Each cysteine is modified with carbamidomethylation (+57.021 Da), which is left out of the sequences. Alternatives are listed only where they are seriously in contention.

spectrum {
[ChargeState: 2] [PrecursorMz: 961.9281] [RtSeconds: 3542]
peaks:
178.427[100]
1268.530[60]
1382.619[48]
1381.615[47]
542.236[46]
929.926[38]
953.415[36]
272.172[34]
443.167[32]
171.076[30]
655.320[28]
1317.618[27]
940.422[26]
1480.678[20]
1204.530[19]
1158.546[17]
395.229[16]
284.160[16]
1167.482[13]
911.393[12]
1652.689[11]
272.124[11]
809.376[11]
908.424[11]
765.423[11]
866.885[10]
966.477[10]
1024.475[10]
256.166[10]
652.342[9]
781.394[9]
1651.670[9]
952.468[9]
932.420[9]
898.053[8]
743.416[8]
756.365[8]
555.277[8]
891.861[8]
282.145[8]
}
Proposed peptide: (+43.01)-FDHVITNM(+15.99)NNNYEPR
Probability correct: 80%
Could also be: anything else (prob. 20%)
Peak annotations:
- 272.172: y2
- 1167.482: y9
- 1268.530: y10
- 1381.615: y11
- 1480.678: y12
- 809.376: y13^2+
- 866.885: y14^2+
- 443.167: b3
- 542.236: b4
- 655.320: b5
- 756.365: b6
- 1651.670: b13
- 1204.530: y10-64
- 1317.618: y11-64
- 929.926: precursor-64^2+
- 953.415: precursor-17^2+
- 1382.619: y11 iso1

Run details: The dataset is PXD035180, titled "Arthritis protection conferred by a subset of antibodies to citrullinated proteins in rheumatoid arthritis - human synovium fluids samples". The material is from Homo sapiens. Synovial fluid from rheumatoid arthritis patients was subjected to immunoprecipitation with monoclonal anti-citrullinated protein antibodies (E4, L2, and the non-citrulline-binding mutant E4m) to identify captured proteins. The protease here was trypsin. Fragmentation was carried out by HCD, with Orbitrap Fusion Lumos as the instrument.